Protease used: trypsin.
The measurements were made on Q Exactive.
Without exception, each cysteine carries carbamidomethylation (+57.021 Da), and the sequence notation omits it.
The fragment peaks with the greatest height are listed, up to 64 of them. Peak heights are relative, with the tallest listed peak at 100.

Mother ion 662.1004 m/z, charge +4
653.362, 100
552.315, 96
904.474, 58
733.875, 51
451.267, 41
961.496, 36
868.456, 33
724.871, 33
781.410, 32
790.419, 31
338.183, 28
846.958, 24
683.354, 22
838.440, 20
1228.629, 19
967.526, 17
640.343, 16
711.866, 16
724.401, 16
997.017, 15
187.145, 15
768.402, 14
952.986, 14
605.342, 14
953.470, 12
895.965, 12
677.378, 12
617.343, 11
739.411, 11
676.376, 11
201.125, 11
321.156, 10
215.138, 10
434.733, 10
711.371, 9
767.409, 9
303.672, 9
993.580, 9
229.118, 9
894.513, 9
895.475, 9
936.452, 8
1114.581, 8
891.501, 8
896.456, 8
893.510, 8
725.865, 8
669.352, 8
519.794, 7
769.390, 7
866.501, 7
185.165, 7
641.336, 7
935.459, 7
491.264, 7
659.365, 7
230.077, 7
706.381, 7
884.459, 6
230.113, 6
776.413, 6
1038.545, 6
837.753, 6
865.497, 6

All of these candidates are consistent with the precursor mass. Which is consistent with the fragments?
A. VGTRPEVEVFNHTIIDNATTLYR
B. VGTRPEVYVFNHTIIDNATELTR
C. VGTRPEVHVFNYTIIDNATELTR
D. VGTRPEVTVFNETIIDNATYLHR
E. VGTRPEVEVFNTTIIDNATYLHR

(A)

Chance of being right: 99%
Ion assignments: y2 (338.183), y3 (451.267), y4 (552.315), y5 (653.362), y6 (724.401), y7 (838.440), y8 (953.470), y17+++ (669.352), b6 (640.343), b7 (739.411), b8 (868.456), b8++ (434.733), b9 (967.526), b10 (1114.581), b11 (1228.629), b12++ (683.354), b13++ (733.875), b14++ (790.419), b15++ (846.958), b16++ (904.474), b17++ (961.496), b17+++ (641.336), b18++ (997.017), y2-NH3 (321.156), y8-H2O (935.459), y8-NH3 (936.452), b13-H2O++ (724.871), b14-H2O++ (781.410), b16-H2O++ (895.475), b16-NH3++ (895.965), b17-NH3++ (952.986), internal TI-CO (187.145), internal EV-CO (201.125), internal TI (215.138), internal EV (229.118), internal DN (230.077)